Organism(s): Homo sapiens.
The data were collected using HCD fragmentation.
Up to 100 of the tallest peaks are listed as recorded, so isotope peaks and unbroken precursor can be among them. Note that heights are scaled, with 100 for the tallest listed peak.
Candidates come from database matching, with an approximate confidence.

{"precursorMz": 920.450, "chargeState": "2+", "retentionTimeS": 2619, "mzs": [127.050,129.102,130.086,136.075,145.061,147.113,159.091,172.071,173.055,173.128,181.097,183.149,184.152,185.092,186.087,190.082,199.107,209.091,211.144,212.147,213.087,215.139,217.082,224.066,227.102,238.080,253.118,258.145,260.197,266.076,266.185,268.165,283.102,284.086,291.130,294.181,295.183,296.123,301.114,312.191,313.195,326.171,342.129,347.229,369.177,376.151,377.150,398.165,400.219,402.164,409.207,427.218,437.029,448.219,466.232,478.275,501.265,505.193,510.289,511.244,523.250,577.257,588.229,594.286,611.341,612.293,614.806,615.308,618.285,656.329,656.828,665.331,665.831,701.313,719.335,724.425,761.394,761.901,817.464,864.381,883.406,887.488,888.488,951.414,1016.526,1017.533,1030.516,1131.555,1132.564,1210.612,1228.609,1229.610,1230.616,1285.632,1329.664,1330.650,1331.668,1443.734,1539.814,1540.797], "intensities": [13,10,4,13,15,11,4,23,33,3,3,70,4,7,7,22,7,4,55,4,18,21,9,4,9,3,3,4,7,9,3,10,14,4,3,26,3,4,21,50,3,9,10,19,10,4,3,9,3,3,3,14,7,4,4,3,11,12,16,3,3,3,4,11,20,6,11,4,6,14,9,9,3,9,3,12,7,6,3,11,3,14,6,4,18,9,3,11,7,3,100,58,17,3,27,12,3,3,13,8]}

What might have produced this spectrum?
DGQPLTPDEYLTYSLK, probability 99%

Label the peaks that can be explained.
147.113 [y(1)], 260.197 [y(2)], 347.229 [y(3)], 510.289 [y(4)], 611.341 [y(5)], 724.425 [y(6)], 887.488 [y(7)], 1016.526 [y(8)], 1131.555 [y(9)], 1228.609 [y(10)], 614.806 [y(10)(2+)], 1329.664 [y(11)], 665.331 [y(11)(2+)], 1539.814 [y(13)], 173.055 [b(2)], 301.114 [b(3)], 398.165 [b(4)], 511.244 [b(5)], 612.293 [b(6)], 129.102 [y(1)-18], 130.086 [y(1)-17], 1210.612 [y(10)-18], 656.329 [y(11)-18(2+)], 761.394 [y(13)-18(2+)], 283.102 [b(3)-18], 284.086 [b(3)-17], 594.286 [b(6)-18], 145.061 [a(2)], 181.097 [TP-18 internal], 183.149 [PL-28 internal], 185.092 [PD-28 internal], 186.087 [GQ internal], 199.107 [TP internal], 211.144 [PL internal], 213.087 [PD internal], 215.139 [LT internal], 294.181 [PLT-18 internal], 312.191 [PLT internal], 342.129 [PDE internal], 427.218 [LTPD internal], 505.193 [PDEY internal], 136.075 [immonium Y], 184.152 [PL-28 internal isotope], 212.147 [PL internal isotope], 295.183 [PLT-18 internal isotope], 313.195 [PLT internal isotope], 615.308 [y(10)(2+) isotope], 656.828 [y(11)-18(2+) isotope], 665.831 [y(11)(2+) isotope], 761.901 [y(13)-18(2+) isotope], 888.488 [y(7) isotope], 1017.533 [y(8) isotope], 1132.564 [y(9) isotope], 1229.610 [y(10) isotope], 1230.616 [y(10) 2nd isotope]

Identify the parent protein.
Guanylate-binding protein 1 (GBP1, P32455), residues 192 to 207.

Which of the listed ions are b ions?
b2, b3, b4, b5 and b6.

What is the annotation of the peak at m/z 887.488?
m/z 887.488 is labelled y(7), which refers to the last 7 residues (YLTYSLK), charge 1+.